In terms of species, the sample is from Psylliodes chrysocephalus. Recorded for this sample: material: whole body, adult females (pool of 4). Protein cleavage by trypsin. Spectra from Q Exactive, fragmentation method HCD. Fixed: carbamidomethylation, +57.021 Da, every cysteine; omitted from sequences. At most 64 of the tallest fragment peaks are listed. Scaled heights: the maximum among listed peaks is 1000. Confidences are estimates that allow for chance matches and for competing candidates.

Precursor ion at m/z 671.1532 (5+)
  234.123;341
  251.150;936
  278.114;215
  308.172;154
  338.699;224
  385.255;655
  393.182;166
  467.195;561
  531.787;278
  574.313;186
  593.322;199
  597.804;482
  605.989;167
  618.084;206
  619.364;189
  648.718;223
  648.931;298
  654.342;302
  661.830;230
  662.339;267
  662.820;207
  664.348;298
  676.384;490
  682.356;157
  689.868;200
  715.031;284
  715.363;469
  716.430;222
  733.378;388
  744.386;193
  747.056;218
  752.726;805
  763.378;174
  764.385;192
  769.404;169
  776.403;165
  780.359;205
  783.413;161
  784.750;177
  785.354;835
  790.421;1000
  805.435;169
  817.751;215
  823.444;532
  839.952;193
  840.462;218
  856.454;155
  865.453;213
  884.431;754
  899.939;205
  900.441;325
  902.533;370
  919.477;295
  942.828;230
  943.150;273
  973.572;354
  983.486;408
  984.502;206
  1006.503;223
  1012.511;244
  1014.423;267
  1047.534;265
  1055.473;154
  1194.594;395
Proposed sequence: LHGAFGSDVVLLSRPEHASAIFQNEGPHPIR
Estimated confidence: almost certain, 99%
PTMs: none
Molecular formula: C150H231N45O43
Calculated mass: 3350.7272 Da
Precursor mass error: +0.7 ppm
Explained intensity: 57%
Bonds covered: 20 of 30
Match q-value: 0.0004
Measured neutral mass: 3350.730 Da
Identified fragments: 251.150 [b2], 308.172 [b3], 338.699 [y6++], 385.255 [y3], 393.182 [b8++], 597.804 [y10++], 605.989 [b17+++], 619.364 [y5], 654.342 [y11++], 676.384 [y6], 682.356 [b20+++], 689.868 [y12++], 715.031 [y19+++], 715.363 [y19+++ 13C], 733.378 [y13++], 752.726 [y20+++], 785.354 [b8], 790.421 [y21+++], 805.435 [y7], 823.444 [y22+++], 839.952 [b16++], 856.454 [y23+++], 884.431 [b9], 919.477 [y8], 942.828 [y26+++], 983.486 [b10], 1047.534 [y9], 1194.594 [y10]